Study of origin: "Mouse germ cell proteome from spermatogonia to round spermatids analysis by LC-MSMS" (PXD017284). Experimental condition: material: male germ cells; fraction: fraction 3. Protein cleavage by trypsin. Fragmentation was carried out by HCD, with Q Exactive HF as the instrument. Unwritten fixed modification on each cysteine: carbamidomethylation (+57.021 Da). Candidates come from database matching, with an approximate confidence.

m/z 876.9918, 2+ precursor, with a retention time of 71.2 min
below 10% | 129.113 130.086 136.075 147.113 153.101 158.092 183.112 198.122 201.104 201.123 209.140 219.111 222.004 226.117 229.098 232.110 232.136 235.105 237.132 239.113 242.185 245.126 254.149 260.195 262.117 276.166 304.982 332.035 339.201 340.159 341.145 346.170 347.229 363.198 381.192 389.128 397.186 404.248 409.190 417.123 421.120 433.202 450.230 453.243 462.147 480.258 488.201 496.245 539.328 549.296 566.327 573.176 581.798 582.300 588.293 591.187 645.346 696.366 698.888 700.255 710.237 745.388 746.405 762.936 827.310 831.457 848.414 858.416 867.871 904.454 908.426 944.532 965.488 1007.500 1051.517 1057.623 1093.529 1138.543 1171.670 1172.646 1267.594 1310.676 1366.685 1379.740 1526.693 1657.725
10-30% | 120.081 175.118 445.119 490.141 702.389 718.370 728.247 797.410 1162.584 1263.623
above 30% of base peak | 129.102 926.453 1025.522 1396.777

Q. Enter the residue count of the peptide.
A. Its length is 16 residues.

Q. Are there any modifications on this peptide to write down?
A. No, none to report.

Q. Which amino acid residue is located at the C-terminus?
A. K, lysine.

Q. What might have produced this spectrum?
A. DLKPQNLLINAEGSIK, very strong, 99%

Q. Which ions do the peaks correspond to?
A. 129.102 -> y1-H2O; 130.086 -> y1-NH3; 147.113 -> y1; 201.123 -> a2; 242.185 -> y2-H2O; 260.195 -> y2; 339.201 -> b3-H2O; 347.229 -> y3; 404.248 -> y4; 566.327 -> b10-H2O 2+; 696.366 -> b6; 698.888 -> y13 2+; 718.370 -> y7; 762.936 -> y14 2+; 831.457 -> y8; 944.532 -> y9; 1057.623 -> y10; 1171.670 -> y11; 1379.740 -> y13-NH3; 1396.777 -> y13